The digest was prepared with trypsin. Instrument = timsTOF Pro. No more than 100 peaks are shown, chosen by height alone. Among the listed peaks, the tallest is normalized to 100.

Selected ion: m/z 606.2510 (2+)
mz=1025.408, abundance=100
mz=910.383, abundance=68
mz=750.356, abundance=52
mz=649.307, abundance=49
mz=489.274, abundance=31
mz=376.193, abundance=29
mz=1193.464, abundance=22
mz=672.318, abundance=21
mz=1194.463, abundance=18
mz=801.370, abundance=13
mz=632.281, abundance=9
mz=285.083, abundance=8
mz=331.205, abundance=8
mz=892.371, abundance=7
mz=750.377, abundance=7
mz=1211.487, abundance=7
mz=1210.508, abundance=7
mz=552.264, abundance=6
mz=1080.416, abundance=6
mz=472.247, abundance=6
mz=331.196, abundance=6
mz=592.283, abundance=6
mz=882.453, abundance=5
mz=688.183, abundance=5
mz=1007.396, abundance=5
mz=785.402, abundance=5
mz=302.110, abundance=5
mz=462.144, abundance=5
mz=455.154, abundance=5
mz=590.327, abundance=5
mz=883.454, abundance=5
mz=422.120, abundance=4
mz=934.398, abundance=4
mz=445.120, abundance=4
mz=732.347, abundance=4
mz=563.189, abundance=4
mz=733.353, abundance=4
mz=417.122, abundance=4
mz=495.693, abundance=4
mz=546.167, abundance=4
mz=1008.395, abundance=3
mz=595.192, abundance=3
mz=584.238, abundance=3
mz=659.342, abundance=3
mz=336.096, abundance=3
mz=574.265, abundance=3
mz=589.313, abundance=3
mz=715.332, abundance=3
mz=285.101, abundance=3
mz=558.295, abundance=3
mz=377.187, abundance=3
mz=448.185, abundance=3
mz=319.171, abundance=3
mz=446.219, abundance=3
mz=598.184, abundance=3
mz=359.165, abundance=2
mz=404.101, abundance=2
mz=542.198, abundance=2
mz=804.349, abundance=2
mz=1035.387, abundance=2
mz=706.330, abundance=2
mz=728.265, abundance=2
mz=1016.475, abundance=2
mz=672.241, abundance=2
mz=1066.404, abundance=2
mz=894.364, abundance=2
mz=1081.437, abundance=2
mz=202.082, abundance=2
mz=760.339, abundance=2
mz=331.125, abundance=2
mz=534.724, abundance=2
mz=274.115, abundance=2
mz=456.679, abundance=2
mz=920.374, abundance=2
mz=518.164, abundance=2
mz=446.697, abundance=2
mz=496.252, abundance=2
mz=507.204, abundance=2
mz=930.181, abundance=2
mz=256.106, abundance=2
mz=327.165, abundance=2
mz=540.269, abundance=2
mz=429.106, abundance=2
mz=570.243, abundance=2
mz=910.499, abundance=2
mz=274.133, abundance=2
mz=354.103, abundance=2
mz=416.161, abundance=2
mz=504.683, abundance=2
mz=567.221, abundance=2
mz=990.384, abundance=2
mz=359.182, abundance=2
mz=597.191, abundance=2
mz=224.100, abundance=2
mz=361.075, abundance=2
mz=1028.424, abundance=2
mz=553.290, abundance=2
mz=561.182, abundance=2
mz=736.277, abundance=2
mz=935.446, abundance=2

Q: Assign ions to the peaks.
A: 319.17 is y(3) +SGR, 376.19 is y(4) +G, 489.27 is y(5) +I, 649.31 is y(6) +C[Carbamidomethyl], 750.36 is y(7) +T, 910.38 is y(8) +C[Carbamidomethyl], 1025.41 is y(9) +D, 302.11 is b(2) +WD, 462.14 is b(3) +C[Carbamidomethyl], 563.19 is b(4) +T, 359.17 is y(4)-NH3, 472.25 is y(5)-NH3, 632.28 is y(6)-NH3, 732.35 is y(7)-H2O, 892.37 is y(8)-H2O, 1007.40 is y(9)-H2O, 274.12 is a(2), 1211.49 is precursor, 202.08 is internal GSG, 1008.40 is y(9)-H2O isotope

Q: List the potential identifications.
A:
#1 WDC[Carbamidomethyl]TC[Carbamidomethyl]IGSGR: secure